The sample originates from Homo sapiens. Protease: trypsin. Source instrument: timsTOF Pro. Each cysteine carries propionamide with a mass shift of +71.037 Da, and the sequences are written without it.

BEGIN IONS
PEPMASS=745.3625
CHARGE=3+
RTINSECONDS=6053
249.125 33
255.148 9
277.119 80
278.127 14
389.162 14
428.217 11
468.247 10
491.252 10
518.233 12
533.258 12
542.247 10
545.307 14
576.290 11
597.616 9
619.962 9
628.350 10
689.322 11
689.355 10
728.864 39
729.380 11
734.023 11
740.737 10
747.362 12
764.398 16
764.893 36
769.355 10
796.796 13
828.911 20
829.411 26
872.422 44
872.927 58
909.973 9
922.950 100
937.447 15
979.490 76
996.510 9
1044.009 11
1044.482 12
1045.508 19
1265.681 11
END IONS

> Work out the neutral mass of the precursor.
2233.066 Da, which is the difference m/z − 1.00728 multiplied by 3.

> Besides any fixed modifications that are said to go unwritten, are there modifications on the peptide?
No, there is none to report.

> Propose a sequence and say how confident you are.
FEITSEAPFLHYLSMFSSK (confidence 99%)

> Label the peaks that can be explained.
249.13 = a(2); 277.12 = b(2); 468.25 = y(4); 491.25 = b(4); 689.32 = b(6)-H2O; 728.86 = y(12)²⁺; 764.40 = y(13)²⁺; 828.91 = y(14)²⁺; 829.41 = y(14)²⁺ 13C; 872.42 = y(15)²⁺; 872.93 = y(15)²⁺ 13C; 922.95 = y(16)²⁺; 979.49 = y(17)²⁺; 1044.01 = y(18)²⁺; 1044.48 = b(18)²⁺

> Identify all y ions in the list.
y4, y12, y13, y14, y15, y16, y17 and y18.